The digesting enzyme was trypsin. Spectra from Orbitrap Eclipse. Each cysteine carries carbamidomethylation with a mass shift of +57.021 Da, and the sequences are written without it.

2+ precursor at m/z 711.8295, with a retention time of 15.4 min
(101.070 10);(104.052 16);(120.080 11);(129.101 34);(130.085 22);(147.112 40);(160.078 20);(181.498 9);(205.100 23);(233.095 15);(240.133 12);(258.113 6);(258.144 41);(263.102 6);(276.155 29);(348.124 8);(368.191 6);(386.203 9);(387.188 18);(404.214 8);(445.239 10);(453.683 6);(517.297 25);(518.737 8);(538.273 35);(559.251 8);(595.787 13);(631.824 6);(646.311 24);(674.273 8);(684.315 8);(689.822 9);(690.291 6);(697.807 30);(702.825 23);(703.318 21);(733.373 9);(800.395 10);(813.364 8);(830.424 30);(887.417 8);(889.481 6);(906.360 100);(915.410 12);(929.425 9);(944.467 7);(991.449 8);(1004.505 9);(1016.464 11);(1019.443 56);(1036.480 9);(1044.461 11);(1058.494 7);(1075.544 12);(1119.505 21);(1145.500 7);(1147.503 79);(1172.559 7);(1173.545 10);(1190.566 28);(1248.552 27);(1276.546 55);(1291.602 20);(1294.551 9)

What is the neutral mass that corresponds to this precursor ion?
1421.644 Da, from (m/z − 1.00728) × 2.

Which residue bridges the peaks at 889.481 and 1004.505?
The gap is 115.024, which matches aspartate (D), residue mass 115.027.

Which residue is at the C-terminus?
Lysine (K)

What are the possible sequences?
MTDADRTDLQEK (near certain)

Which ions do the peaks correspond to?
m/z 147.112: y1
m/z 276.155: y2
m/z 404.214: y3
m/z 517.297: y4
m/z 733.373: y6
m/z 889.481: y7
m/z 445.239: y7++
m/z 1004.505: y8
m/z 1075.544: y9
m/z 538.273: y9++
m/z 1190.566: y10
m/z 595.787: y10++
m/z 1291.602: y11
m/z 646.311: y11++
m/z 233.095: b2
m/z 348.124: b3
m/z 690.291: b6
m/z 906.360: b8
m/z 453.683: b8++
m/z 1019.443: b9
m/z 1147.503: b10
m/z 1276.546: b11
m/z 129.101: y1-H2O
m/z 130.085: y1-NH3
m/z 258.144: y2-H2O
m/z 386.203: y3-H2O
m/z 387.188: y3-NH3
m/z 1172.559: y10-H2O
m/z 1173.545: y10-NH3
m/z 205.100: a2
m/z 991.449: a9
m/z 1119.505: a10
m/z 1248.552: a11
m/z 702.825: p-H2O++
m/z 703.318: p-NH3++
m/z 101.070: imm Q
m/z 104.052: imm M

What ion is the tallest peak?
At m/z 906.360 the ion is b8, which denotes the first 8 residues (MTDADRTD), charge 1+.

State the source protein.
Heat shock protein (TGME49_251780, A0A125YYP6), residues 657 to 668.

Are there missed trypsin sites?
1 missed, following R6.

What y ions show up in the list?
y1, y2, y3, y4, y6, y7, y8, y9, y10 and y11.